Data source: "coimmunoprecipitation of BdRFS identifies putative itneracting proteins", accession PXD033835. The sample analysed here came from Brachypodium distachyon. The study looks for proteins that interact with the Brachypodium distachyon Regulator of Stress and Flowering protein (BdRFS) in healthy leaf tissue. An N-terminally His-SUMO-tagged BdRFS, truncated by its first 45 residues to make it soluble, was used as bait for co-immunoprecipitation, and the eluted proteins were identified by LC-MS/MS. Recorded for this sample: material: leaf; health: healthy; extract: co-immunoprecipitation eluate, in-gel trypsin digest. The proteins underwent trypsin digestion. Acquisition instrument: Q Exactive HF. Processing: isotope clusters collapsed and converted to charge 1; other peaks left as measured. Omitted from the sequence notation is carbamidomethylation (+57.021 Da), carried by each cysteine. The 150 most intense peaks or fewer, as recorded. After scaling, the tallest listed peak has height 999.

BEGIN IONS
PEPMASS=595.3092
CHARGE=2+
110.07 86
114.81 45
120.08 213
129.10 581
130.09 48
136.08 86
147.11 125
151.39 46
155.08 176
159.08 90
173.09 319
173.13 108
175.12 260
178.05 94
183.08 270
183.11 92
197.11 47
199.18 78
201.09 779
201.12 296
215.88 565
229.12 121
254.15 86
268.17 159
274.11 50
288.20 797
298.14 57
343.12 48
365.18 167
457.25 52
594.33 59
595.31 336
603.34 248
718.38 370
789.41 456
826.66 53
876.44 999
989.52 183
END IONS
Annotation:
175.12,y1
288.20,y2
603.34,y5
718.38,y6
789.41,y7
876.44,y8
989.52,y9
201.09,b2
183.08,b2-H2O
173.09,a2
595.31,precursor^2
159.08,internal SA
173.13,internal LS-CO
183.11,internal LS-H2O
201.12,internal LS
229.12,internal LD
Leading candidate: EALSADSLDLR
ID confidence: confident
Other contenders: n/a
Modified residues: none
Chemical formula: C49H84N14O20
Calculated monoisotopic mass: 1188.5986 Da
Error: +4.4 ppm
Source protein: Annexin (LOC100825553, I1IPX7)
Protein's organism: Brachypodium distachyon
Residues whose order the peaks leave open: E1-A2, S7-D9